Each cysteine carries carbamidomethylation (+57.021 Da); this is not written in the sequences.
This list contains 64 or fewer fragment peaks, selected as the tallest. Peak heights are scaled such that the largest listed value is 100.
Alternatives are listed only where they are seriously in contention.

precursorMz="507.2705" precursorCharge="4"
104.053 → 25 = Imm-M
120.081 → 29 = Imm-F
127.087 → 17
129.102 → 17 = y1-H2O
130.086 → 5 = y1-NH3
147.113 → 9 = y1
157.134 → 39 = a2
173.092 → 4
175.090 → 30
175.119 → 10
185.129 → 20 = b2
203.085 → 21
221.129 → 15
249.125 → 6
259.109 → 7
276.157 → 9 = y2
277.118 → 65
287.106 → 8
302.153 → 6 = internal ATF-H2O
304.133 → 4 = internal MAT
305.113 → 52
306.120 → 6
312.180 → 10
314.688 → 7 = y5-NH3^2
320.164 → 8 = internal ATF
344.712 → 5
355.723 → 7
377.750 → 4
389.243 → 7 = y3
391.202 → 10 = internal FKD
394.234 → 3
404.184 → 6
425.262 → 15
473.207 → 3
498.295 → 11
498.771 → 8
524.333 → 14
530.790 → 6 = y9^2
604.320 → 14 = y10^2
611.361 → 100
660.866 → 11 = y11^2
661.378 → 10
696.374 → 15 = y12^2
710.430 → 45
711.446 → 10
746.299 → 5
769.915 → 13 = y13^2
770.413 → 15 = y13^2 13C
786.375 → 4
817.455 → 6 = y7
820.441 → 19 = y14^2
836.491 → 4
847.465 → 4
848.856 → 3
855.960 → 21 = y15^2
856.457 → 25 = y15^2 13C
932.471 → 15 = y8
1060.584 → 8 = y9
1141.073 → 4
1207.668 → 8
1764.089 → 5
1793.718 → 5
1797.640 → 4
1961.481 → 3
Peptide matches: {"LAMATFALFKDGDQKLEK": "99%"}
Formula: C92H148N22O27S
Calculated monoisotopic mass: 2025.0605 Da
Error: -3.7 ppm
Bonds covered: 13 of 17
Measured neutral mass: 2025.053 Da
Stretches of unproven order: L1-A2, G12-K15

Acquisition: This sample is of Homo sapiens origin. Digestion protease: trypsin. MS/MS fragmentation: HCD.